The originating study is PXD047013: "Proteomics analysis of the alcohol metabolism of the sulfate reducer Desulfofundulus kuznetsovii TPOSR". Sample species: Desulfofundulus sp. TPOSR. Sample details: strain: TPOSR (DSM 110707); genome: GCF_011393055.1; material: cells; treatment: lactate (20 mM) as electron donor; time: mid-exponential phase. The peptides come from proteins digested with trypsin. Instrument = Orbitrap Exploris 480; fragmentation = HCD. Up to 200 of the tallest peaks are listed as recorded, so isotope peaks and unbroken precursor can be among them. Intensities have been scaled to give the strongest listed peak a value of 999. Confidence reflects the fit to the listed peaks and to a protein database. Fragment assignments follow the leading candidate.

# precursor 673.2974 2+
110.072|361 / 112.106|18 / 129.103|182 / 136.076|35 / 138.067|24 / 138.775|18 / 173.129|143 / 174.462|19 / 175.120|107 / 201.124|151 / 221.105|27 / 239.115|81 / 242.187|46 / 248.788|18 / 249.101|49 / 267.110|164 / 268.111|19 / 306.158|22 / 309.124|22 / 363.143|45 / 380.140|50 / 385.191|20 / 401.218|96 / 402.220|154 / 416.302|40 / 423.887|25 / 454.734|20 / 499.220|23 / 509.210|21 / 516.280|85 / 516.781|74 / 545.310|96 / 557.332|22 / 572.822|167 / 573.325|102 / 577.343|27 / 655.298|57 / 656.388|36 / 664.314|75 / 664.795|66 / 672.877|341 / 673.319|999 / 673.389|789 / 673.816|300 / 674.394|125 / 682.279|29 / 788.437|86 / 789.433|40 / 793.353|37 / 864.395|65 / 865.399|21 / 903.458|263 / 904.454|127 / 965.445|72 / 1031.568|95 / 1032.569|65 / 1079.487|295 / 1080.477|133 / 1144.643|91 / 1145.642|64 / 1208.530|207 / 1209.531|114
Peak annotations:
| m/z | ion |
|---|---|
| 175.12 | y1 |
| 664.31 | y4 |
| 793.35 | y5 |
| 864.40 | y6 |
| 965.45 | y7 |
| 1079.49 | y8 |
| 1208.53 | y9 |
| 267.11 | b2 |
| 682.28 | b6 |
| 249.10 | b2-H2O |
| 363.14 | b3-H2O |
| 239.12 | a2 |
| 110.07 | immonium H |
| 136.08 | immonium Y |
| 268.11 | b2+i |
| 865.40 | y6+i |
| 1209.53 | y9+i |
Top hit: HENTAEYYYR
Certainty: 99%
Chemical formula: C60H80N16O20
Monoisotopic mass: 1344.5735 Da
Precursor error: +5.0 ppm
Share of listed intensity explained: 25%
Backbone bonds with an ion: 7 of 9
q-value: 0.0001
Protein match: Site-specific DNA-methyltransferase (adenine-specific) (SAMN02745219_03023, A0A1M6L0U3)
Observed mass: 1344.580 Da